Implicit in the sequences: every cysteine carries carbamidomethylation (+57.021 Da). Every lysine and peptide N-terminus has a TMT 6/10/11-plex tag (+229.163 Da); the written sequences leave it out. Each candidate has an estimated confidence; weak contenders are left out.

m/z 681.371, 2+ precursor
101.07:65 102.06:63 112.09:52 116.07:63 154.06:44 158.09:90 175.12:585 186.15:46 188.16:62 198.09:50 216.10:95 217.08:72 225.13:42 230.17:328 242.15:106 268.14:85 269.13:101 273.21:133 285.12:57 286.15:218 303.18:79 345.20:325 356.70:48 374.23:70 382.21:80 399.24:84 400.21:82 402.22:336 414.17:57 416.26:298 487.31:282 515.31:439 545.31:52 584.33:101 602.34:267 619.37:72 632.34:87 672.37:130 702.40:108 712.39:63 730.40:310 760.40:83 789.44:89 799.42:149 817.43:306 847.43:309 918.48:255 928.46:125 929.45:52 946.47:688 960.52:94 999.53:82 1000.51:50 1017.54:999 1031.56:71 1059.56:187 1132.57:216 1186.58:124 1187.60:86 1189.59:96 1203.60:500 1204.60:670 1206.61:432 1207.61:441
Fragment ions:
mz,ion
175.12,y1+
303.18,y2+
416.26,y3+
545.31,y4+
632.34,y5+
760.40,y6+
847.43,y7+
960.52,y8+
1017.54,y9+
345.20,b1+
402.22,b2+
515.31,b3+
602.34,b4+
730.40,b5+
817.43,b6+
946.47,b7+
1059.56,b8+
158.09,y1-NH3+
286.15,y2-NH3+
399.24,y3-NH3+
999.53,y9-H2O+
1000.51,y9-NH3+
584.33,b4-H2O+
712.39,b5-H2O+
799.42,b6-H2O+
928.46,b7-H2O+
929.45,b7-NH3+
374.23,a2+
487.31,a3+
702.40,a5+
789.44,a6+
918.48,a7+
1031.56,a8+
672.37,precursor-H2O++
198.09,internal-SQ-H2O
216.10,internal-SQ
217.08,internal-SE
242.15,internal-LQ
101.07,imm Q
102.06,imm E
112.09,imm R-NH3
230.17,whole tag
ID: N[+0.9840]GISQSELQR
Confidence: high
Chemical formula: C53[13C]4H97N16[15N]O21
Calculated mass: 1360.7149 Da
Intensity explained: 70%
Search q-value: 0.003
Protein's organism: Desulfitobacterium hafniense
Measured neutral mass: 1360.727 Da

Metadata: The biological source of the sample is Desulfitobacterium hafniense DCB-2. Recorded for this sample: strain: DCB-2; material: cells; extract: OFF-Gel peptide fraction; fraction: 01. Proteins were cut into peptides with trypsin. The instrument was Orbitrap Fusion Lumos, and the fragmentation method was HCD.